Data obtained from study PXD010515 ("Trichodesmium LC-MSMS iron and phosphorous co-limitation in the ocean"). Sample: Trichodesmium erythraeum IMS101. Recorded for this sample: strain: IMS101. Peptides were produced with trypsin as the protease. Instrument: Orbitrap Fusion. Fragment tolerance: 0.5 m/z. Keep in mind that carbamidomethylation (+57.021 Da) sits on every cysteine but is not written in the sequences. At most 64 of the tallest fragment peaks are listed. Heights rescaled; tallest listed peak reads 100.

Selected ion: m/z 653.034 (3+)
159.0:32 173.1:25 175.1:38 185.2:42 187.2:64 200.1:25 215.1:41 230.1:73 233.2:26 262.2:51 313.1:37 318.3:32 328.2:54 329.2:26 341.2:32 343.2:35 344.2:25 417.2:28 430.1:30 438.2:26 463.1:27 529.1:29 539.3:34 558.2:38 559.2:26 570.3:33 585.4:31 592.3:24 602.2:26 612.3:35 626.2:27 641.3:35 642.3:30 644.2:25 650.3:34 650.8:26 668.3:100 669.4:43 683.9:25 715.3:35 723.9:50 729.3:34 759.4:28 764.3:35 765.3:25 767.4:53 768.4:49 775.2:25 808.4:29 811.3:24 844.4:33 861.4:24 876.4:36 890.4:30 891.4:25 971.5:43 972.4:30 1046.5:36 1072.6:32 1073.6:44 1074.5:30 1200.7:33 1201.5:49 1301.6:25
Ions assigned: {"y1+ +R": 175.1, "y6+": 668.3, "y7+ +V": 767.4, "y9+ +GF": 971.5, "y10+ +T": 1072.6, "y12+ +GA": 1200.7, "y13+ +T": 1301.6, "b2+ +TQ": 230.1, "b3-H2O+": 313.1, "b5-H2O+": 539.3, "y6+ isotope": 669.4, "y9+ isotope": 972.4}
Proposed peptides:
1. TQTILVTGATGFVGSHLVR (prob. 99%)
Molecular formula: C87H145N25O26; Calculated monoisotopic mass: 1956.0793 Da; Intensity explained: 24%; From protein: NAD-dependent epimerase/dehydratase (Tery_2264, Q112T2); Observed mass: 1956.080 Da